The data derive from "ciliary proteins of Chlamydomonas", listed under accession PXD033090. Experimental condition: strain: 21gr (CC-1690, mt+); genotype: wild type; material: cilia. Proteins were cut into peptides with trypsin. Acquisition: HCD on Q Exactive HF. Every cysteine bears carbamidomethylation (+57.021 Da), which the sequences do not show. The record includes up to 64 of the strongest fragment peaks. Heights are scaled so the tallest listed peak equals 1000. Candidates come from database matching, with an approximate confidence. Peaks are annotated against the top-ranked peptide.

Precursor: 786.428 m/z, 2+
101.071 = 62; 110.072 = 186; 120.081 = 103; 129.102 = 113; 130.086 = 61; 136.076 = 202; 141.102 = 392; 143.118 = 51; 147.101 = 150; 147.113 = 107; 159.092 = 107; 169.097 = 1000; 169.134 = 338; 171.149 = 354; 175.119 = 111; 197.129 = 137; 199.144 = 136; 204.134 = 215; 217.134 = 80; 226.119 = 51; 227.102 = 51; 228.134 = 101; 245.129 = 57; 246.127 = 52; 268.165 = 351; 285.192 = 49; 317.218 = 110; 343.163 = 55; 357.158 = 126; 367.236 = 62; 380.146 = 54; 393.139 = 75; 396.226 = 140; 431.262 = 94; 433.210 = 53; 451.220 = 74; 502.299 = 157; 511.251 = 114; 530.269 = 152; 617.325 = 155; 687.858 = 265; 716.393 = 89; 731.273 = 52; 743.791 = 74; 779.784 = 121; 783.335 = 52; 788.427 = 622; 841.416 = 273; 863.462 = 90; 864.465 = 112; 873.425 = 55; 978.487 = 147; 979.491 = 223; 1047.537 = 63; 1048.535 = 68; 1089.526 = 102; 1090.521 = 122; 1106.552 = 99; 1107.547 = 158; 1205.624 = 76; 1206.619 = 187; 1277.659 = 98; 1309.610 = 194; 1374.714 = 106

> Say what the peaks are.
y1 147.113
y2 204.134
y3 317.218
y4 431.262
y5 502.299
y6 617.325
y7 716.393
y8 863.462
y9 978.487
y10 1106.552
y11 1205.624
b2 199.144
b4 367.236
y1-H2O 129.102
y1-NH3 130.086
y10-NH3 1089.526
a2 171.149
internal VPA 268.165
internal VQD 343.163
internal PAVQ 396.226
internal FVDA 433.210
internal PAVQD 511.251
imm Q 101.071
imm F 120.081
y10-NH3 M+1 1090.521

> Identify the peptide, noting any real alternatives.
VVPAVQDFVDANLGK, 99%

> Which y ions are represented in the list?
y1, y2, y3, y4, y5, y6, y7, y8, y9, y10 and y11.

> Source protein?
AAA+ ATPase domain-containing protein (CHLRE_16g685450v5, A0A2K3CUR8), residues 3566 to 3580.

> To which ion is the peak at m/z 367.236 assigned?
The ion observed at m/z 367.236 is b4. It represents the first 4 residues (VVPA), charge 1+.